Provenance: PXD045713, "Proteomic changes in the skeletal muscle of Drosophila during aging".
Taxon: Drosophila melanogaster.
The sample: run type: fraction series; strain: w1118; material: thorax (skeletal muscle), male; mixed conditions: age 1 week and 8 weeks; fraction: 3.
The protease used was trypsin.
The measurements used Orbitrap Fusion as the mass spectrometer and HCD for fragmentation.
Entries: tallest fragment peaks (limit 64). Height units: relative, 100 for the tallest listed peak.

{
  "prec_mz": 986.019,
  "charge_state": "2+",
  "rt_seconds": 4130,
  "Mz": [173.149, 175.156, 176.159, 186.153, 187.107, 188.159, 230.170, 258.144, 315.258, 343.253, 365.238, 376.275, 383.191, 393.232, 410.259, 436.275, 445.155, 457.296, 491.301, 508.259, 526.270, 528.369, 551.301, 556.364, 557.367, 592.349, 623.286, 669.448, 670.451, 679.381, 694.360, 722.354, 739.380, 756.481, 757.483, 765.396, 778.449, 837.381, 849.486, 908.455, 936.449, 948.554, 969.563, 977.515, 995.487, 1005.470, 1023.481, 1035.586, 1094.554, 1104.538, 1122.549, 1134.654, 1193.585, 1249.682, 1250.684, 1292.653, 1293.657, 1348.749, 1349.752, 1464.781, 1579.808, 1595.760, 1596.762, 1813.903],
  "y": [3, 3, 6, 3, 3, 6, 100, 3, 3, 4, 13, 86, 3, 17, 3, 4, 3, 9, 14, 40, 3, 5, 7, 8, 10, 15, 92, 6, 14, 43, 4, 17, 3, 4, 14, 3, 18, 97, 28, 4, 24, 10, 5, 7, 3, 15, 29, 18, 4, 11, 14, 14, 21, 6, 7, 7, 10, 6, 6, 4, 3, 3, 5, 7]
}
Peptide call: [TMT6plex]-YDDVDVSVAVSTDK[TMT6plex]
Estimated confidence: 99%
Close rivals: -
Modified residues: a TMT 6/10/11-plex tag on the N-terminus and a TMT 6/10/11-plex tag on K14
Formula: C80[13C]8H141N17[15N]2O31
Calculated mass: 1970.0250 Da
Explained intensity: 84%
Residues whose order the peaks leave open: none
Labelled peaks: 376.275 = y1 +K[TMT6plex]; 491.301 = y2 +D; 592.349 = y3 +T; 679.381 = y4 +S; 778.449 = y5 +V; 849.486 = y6 +A; 948.554 = y7 +V; 1035.586 = y8 +S; 1134.654 = y9 +V; 1249.682 = y10 +D; 1348.749 = y11 +V; 393.232 = b1 +[TMT6plex]-Y; 508.259 = b2 +D; 623.286 = b3 +D; 722.354 = b4 +V; 837.381 = b5 +D; 936.449 = b6 +V; 1023.481 = b7 +S; 1122.549 = b8 +V; 1193.585 = b9 +A; 1292.653 = b10 +V; 1595.760 = b13 +STD; 1005.470 = b7-H2O; 1104.538 = b8-H2O; 365.238 = a1; 694.360 = a4; 908.455 = a6; 995.487 = a7; 1094.554 = a8; 187.107 = internal-VS; 258.144 = internal-SVA; 445.155 = internal-DDVD; 230.170 = whole tag; 1250.684 = y10 13C; 1293.657 = b10 13C; 1349.752 = y11 13C; 1596.762 = b13 13C